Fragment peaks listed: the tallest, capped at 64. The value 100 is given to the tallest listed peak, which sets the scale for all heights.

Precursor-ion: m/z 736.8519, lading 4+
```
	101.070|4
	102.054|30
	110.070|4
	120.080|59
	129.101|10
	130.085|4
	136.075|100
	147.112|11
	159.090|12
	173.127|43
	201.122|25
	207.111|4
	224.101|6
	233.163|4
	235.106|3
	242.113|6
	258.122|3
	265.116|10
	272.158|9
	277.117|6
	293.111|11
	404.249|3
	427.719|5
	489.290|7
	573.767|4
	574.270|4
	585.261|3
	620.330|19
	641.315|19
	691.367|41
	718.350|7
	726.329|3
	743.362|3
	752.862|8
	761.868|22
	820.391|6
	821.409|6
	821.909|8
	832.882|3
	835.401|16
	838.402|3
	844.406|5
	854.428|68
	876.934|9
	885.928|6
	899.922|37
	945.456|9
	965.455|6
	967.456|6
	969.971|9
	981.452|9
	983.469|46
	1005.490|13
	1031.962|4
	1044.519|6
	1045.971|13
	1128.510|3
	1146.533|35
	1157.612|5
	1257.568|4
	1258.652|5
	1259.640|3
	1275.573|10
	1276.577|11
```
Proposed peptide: [+42.0106]-EREQPPRFAQPGSFEYEYAMRWK - very strong
Mods: acetylation on the N-terminus; Elemental formula: C134H190N36O38S; Monoisotopic mass: 2943.3762 Da; Precursor mass error: +0.8 ppm; Source protein: Non-POU domain-containing octamer-binding protein (NONO, Q15233); Species: Homo sapiens; Neutral mass: 2943.378 Da; Residues whose order the peaks leave open: E1-Q4, P5-Q10, P11-G12, R21-W22
What each peak is:
```
	101.070|4 Imm-Q
	102.054|30 Imm-E
	110.070|4 ?
	120.080|59 Imm-F
	129.101|10 y1-H2O
	130.085|4 y1-NH3
	136.075|100 Imm-Y
	147.112|11 y1
	159.090|12 Imm-W
	173.127|43 ?
	201.122|25 ?
	207.111|4 internal SF-CO
	224.101|6 internal PGS-H2O
	233.163|4 ?
	235.106|3 internal SF
	242.113|6 internal PGS
	258.122|3 ?
	265.116|10 internal EY-CO
	272.158|9 ?
	277.117|6 internal FE
	293.111|11 internal EY
	404.249|3 ?
	427.719|5 y6 2+
	489.290|7 y3
	573.767|4 y8 2+
	574.270|4 y8 2+ 13C
	585.261|3 b4
	620.330|19 y4
	641.315|19 b10 2+
	691.367|41 y5
	718.350|7 b12 2+
	726.329|3 ?
	743.362|3 ?
	752.862|8 b13-H2O 2+
	761.868|22 b13 2+
	820.391|6 ?
	821.409|6 ?
	821.909|8 ?
	832.882|3 ?
	835.401|16 b14 2+
	838.402|3 ?
	844.406|5 ?
	854.428|68 y6
	876.934|9 ?
	885.928|6 ?
	899.922|37 b15 2+
	945.456|9 ?
	965.455|6 y7-H2O
	967.456|6 ?
	969.971|9 ?
	981.452|9 b16 2+
	983.469|46 y7
	1005.490|13 ?
	1031.962|4 ?
	1044.519|6 ?
	1045.971|13 b17 2+
	1128.510|3 ?
	1146.533|35 y8
	1157.612|5 ?
	1257.568|4 y9-H2O
	1258.652|5 ?
	1259.640|3 ?
	1275.573|10 y9
	1276.577|11 y9 13C
```

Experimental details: The sample was taken from Homo sapiens. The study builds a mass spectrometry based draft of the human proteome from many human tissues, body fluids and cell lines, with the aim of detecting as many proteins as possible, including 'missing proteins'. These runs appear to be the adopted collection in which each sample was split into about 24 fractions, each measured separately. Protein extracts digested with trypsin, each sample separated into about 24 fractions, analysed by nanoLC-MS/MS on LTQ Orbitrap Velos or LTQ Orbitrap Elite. Protease: trypsin. MS/MS fragmentation: HCD.